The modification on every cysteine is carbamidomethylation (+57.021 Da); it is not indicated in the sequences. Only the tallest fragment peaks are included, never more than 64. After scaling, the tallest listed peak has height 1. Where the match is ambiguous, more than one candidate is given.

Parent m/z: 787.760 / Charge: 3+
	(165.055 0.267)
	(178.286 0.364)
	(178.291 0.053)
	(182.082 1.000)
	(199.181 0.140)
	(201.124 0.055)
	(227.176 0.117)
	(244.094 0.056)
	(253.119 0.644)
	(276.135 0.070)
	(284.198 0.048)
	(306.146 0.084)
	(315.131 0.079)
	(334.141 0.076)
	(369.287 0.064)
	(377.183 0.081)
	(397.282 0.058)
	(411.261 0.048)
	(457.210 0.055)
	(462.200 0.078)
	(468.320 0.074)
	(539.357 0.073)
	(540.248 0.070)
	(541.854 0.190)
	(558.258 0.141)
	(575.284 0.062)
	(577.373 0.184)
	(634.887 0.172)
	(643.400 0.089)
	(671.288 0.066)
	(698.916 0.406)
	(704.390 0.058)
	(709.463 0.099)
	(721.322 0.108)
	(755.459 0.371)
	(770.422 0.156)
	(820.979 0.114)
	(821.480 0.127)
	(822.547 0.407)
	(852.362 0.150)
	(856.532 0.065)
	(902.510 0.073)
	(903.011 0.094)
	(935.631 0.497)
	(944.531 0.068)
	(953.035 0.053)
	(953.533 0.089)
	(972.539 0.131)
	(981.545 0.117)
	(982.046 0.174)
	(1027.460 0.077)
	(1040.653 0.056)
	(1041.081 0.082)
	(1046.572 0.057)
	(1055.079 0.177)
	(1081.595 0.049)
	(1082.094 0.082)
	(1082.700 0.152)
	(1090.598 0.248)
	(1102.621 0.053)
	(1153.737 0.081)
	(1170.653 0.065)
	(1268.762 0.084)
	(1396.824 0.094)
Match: ILGLKPTVIFADQIMYTGFAY - very high
Bond coverage: 16 of 20 | From protein: DNA-directed RNA polymerase subunit beta' (rpoC, P0A8T8) | Residues: 611-631 | Specificity: one end was not made by the enzyme | Stretches of unproven order: K5-V8
Fragment assignments: 182.082 = y1; 199.181 = a2; 201.124 = int(TV); 227.176 = b2; 244.094 = int(DQ); 253.119 = y2; 276.135 = int(GFA); 284.198 = b3; 306.146 = int(TGF); 315.131 = int(ADQ); 334.141 = int(FAD); 369.287 = a4; 377.183 = int(TGFA); 397.282 = b4; 411.261 = int(PTVI); 457.210 = y4; 462.200 = int(FADQ); 468.320 = b9²⁺; 540.248 = y5-H2O; 541.854 = b10²⁺; 558.258 = y5; 577.373 = b11²⁺; 634.887 = b12²⁺; 698.916 = b13²⁺; 721.322 = y6; 755.459 = b14²⁺; 820.979 = b15²⁺; 821.480 = b15²⁺+i; 822.547 = b8; 852.362 = y7; 902.510 = b16²⁺; 903.011 = b16²⁺+i; 935.631 = b9; 953.035 = b17²⁺; 953.533 = b17²⁺+i; 972.539 = b18-H2O²⁺; 981.545 = b18²⁺; 982.046 = b18²⁺+i; 1046.572 = b19-NH3²⁺; 1055.079 = b19²⁺; 1081.595 = b20-H2O²⁺; 1082.094 = b20-NH3²⁺; 1082.700 = b10; 1090.598 = b20²⁺; 1153.737 = b11; 1268.762 = b12; 1396.824 = b13

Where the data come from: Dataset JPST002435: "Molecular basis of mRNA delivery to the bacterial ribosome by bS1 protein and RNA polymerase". Sampled organism(s): Escherichia coli. Conditions of this sample: fraction: peptide SEC fraction 8. The digesting enzyme was trypsin. Data were collected with HCD fragmentation on Orbitrap Fusion Lumos.